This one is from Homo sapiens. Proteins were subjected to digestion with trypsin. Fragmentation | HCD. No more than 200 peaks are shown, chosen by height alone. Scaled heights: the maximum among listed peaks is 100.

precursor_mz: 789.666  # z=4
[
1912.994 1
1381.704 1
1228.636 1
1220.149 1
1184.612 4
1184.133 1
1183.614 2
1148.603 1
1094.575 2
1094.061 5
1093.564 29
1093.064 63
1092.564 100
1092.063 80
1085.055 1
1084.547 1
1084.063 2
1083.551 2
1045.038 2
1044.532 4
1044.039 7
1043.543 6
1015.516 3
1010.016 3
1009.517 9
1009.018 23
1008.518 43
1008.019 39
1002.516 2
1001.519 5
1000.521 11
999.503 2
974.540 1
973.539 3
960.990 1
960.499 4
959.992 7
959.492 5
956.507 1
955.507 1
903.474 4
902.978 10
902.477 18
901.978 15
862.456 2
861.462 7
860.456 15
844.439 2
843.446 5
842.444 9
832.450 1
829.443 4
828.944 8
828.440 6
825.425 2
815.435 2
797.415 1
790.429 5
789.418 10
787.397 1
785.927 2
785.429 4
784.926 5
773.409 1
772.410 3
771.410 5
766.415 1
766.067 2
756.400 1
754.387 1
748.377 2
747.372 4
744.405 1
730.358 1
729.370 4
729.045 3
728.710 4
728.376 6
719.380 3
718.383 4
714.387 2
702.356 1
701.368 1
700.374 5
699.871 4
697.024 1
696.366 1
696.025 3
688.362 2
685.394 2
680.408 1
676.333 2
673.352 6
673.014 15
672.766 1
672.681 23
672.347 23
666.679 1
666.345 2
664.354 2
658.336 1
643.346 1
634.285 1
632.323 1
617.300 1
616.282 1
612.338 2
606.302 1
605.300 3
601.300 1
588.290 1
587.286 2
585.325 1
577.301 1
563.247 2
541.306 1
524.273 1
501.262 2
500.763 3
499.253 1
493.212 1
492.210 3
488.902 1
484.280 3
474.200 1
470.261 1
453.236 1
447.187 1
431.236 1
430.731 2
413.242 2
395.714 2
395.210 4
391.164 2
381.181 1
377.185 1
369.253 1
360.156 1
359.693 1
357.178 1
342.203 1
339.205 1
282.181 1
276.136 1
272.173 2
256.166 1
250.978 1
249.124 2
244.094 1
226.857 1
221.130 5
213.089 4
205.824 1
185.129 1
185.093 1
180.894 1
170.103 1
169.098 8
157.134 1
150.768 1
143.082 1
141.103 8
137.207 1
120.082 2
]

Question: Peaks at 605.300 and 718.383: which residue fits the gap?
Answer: A gap of 113.083 fits leucine or isoleucine (L/I), residue mass 113.084.

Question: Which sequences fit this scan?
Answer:
1) TFQDILAAIPAPDFSGLAVIDWEAWRPR (confident)

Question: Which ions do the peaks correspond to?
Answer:
120.082 → imm(F)
141.103 → int. PA-28
143.082 → int. AA
157.134 → int. LA-28
169.098 → int. PA
170.103 → int. PA isotope
185.093 → int. PD-28
185.129 → int. LA
213.089 → int. PD
221.130 → a2
244.094 → int. QD
249.124 → b2
256.166 → int. LAA
272.173 → y2
276.136 → int. FQ
282.181 → int. AIP
342.203 → int. DIL
357.178 → int. QDI
360.156 → b3-17
369.253 → int. ILAA
377.185 → b3
381.181 → int. PAPD
391.164 → int. FQD
413.242 → int. DILA
447.187 → int. PDFS
470.261 → int. QDIL
474.200 → b4-18
492.210 → b4
493.212 → b4 isotope
500.763 → y7(2+)
501.262 → y7(2+) isotope
577.301 → a5
587.286 → b5-18
588.290 → b5-18 isotope
605.300 → b5
606.302 → b5 isotope
617.300 → int. PDFSGL
664.354 → y10(2+)
672.347 → y17(3+)
672.681 → y17(3+) isotope
673.014 → y17(3+) 2nd isotope
673.352 → y17(3+) 3rd isotope
685.394 → y5
696.025 → y18(3+)
696.366 → y18(3+) isotope
699.871 → y11(2+)
700.374 → b6-18
718.383 → b6
728.376 → y19(3+)
728.710 → y19(3+) isotope
729.045 → y19(3+) 2nd isotope
766.067 → y20(3+)
771.410 → b7-18
772.410 → b7-18 isotope
773.409 → b7-18 2nd isotope
784.926 → y13(2+)
785.429 → y13(2+) isotope
785.927 → y13(2+) 2nd isotope
797.415 → y6-17
828.440 → y14(2+)
828.944 → y14(2+) isotope
829.443 → y14(2+) 2nd isotope
842.444 → b8-18
843.446 → b8-18 isotope
860.456 → b8
861.462 → b8 isotope
901.978 → y15(2+)
902.477 → y15(2+) isotope
902.978 → y15(2+) 2nd isotope
903.474 → y15(2+) 3rd isotope
959.492 → y16(2+)
959.992 → y16(2+) isotope
960.499 → y16(2+) 2nd isotope
973.539 → b9
974.540 → b9 isotope
999.503 → y17-17(2+)
1000.521 → y7
1001.519 → y7 isotope
1002.516 → y7 2nd isotope
1008.019 → y17(2+)
1008.518 → y17(2+) isotope
1009.018 → y17(2+) 2nd isotope
1009.517 → y17(2+) 3rd isotope
1043.543 → y18(2+)
1044.039 → y18(2+) isotope
1044.532 → y18(2+) 2nd isotope
1045.038 → y18(2+) 3rd isotope
1083.551 → y19-17(2+)
1092.063 → y19(2+)
1092.564 → y19(2+) isotope
1093.064 → y19(2+) 2nd isotope
1093.564 → y19(2+) 3rd isotope
1148.603 → y20(2+)
1184.133 → y21(2+)
1228.636 → y9
1381.704 → y11-17

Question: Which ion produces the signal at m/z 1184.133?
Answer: That's y21(2+) at m/z 1184.133, in other words the last 21 residues (AIPAPDFSGLAVIDWEAWRPR), charge 2+.

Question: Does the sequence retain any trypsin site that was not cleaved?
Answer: None present.

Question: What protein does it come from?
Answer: Hyaluronidase-1 (HYAL1, Q12794), residues 109 to 136.